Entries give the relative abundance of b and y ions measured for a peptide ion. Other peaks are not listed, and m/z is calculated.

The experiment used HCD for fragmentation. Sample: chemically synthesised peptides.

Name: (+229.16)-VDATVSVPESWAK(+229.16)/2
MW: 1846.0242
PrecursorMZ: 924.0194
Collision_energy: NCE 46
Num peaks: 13
329.239 250 b1
376.276 250 y1
444.266 999 b2
447.313 190 y2
515.303 420 b3
616.350 549 b4
633.392 60 y3
715.419 200 b5
720.424 70 y4
802.451 200 b6
849.467 20 y5
901.519 10 b7
946.520 70 y6

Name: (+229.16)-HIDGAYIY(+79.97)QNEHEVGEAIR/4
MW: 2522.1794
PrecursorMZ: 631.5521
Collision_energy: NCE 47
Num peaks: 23
175.119 340 y1
184.118 70 b1++
240.660 20 b2++
288.203 30 y2
298.174 250 b3++
326.684 340 b4++
359.240 160 y3
362.203 60 b5++
367.229 999 b1
455.741 50 y8++
480.313 110 b2
488.283 30 y4
545.304 240 y5
595.340 240 b3
644.373 230 y6
652.362 240 b4
723.399 210 b5
773.415 210 y7
886.462 40 b6
910.474 140 y8
1039.517 50 y9
1153.560 40 y10
1281.618 10 y11

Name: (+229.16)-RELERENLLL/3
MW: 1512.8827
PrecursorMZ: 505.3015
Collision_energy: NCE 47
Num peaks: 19
132.102 490 y1
193.639 358 b1++
245.186 132 y2
258.161 264 b2++
314.703 151 b3++
379.224 471 b4++
386.271 170 b1
457.274 245 b5++
500.295 170 y8++
515.314 75 b2
521.796 396 b6++
564.817 791 y9++
578.817 999 b7++
628.398 19 b3
635.359 57 b8++
757.457 170 y6
886.499 38 y7
999.583 19 y8
1156.627 19 b7

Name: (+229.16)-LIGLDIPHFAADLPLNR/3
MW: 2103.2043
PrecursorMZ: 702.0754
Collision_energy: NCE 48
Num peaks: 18
175.119 200 y1
289.162 50 y2
343.254 490 b1
402.246 20 y3
456.338 220 b2
499.299 160 y4
513.360 290 b3
544.837 20 b8++
612.383 380 y5
626.444 120 b4
727.410 20 y6
741.471 999 b5
798.447 30 y7
854.555 120 b6
869.484 70 y8
1016.552 60 y9
1153.611 20 y10
1250.664 10 y11

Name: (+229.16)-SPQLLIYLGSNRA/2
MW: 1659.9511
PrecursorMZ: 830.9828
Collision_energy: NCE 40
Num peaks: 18
246.156 60 y2
317.202 999 b1
360.199 70 y3
504.252 120 y5
542.314 440 b3
617.337 140 y6
655.398 619 b4
768.482 709 b5
780.400 320 y7
786.459 80 b12++
881.566 320 b6
893.484 300 y8
1006.568 250 y9
1044.629 110 b7
1119.652 190 y10
1157.713 50 b8
1247.711 50 y11
1344.763 430 y12

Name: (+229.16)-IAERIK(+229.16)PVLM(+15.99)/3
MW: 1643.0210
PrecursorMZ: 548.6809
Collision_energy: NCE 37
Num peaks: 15
166.053 999 y1
279.137 708 y2
343.254 458 b1
350.221 416 b4++
414.291 333 b2
475.258 208 y4
543.334 875 b3
551.354 83 y7++
585.392 208 b6++
633.919 208 b7++
651.394 166 y9++
683.453 749 b8++
699.435 125 b4
739.995 416 b9++
812.519 125 b5

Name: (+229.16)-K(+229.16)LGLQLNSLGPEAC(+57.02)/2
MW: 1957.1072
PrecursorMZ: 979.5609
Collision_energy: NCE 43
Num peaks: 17
179.048 999 y1
250.086 723 y2
379.128 26 y3
476.181 197 y4
533.202 79 y5
587.428 670 b1
613.405 684 b7++
656.921 224 b8++
700.512 171 b2
713.463 26 b9++
741.974 39 b10++
757.534 276 b3
870.618 224 b4
998.676 289 b5
1111.760 79 b6
1225.803 145 b7
1312.835 39 b8

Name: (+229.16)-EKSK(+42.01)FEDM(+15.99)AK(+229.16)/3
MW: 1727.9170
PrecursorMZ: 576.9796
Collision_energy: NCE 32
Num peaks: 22
297.678 90 y3++
355.191 50 y4++
372.726 120 b4++
376.276 819 y1
419.713 20 y5++
446.260 90 b5++
447.313 999 y2
487.308 370 b2
493.247 70 y6++
510.782 30 b6++
568.295 80 b7++
574.340 210 b3
578.299 20 y7++
594.348 310 y3
641.813 10 b8++
709.375 360 y4
744.445 420 b4
838.418 200 y5
891.514 110 b5
985.486 110 y6
1020.556 70 b6
1135.583 40 b7

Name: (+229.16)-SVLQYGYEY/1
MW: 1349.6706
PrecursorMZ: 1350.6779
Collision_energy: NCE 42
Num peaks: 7
182.081 10 y1
317.202 999 b1
416.271 789 b2
529.355 410 b3
657.413 180 b4
820.477 20 b5
877.498 20 b6

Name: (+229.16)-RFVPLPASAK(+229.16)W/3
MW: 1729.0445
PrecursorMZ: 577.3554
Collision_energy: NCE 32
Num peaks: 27
193.639 30 b1++
205.097 50 y1
267.173 40 b2++
316.708 170 b3++
365.234 559 b4++
386.271 40 b1
421.776 999 b5++
444.761 559 y6++
470.303 410 b6++
505.821 509 b7++
533.340 30 b2
549.337 300 b8++
562.355 480 y2
584.856 160 b9++
632.408 160 b3
633.392 320 y3
720.424 769 y4
729.461 50 b4
763.485 80 b10++
791.461 470 y5
842.545 629 b5
888.514 919 y6
1001.598 40 y7
1010.635 40 b7
1097.667 10 b8
1098.651 40 y8
1168.704 10 b9

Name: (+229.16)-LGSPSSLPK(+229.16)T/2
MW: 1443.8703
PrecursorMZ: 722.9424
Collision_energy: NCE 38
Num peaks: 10
343.254 999 b1
400.276 509 b2
487.308 30 b3
574.376 50 y3
584.361 110 b4
671.393 500 b5
774.492 170 y5
861.524 120 y6
1045.609 230 y8
1102.631 559 y9

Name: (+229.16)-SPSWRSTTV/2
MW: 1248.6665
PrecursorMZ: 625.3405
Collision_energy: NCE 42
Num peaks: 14
118.086 70 y1
219.134 270 y2
317.202 999 b1
422.237 320 b5++
465.753 60 b6++
467.243 30 y8++
501.287 949 b3
516.277 70 b7++
563.315 100 y5
566.801 200 b8++
687.366 420 b4
749.394 80 y6
836.426 90 y7
933.479 629 y8

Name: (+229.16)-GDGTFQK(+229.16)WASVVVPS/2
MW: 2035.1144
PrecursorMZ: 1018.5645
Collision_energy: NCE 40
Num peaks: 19
203.103 290 y2
287.192 40 b1
302.171 20 y3
402.219 260 b2
459.240 30 b3
560.288 70 b4
587.340 20 y6
596.840 290 b7++
689.880 300 b8++
707.356 70 b5
725.398 529 b9++
768.914 999 b10++
789.448 20 y12++
817.959 50 y13++
818.448 250 b11++
835.415 100 b6
867.983 100 b12++
1192.673 30 b7
1449.789 10 b9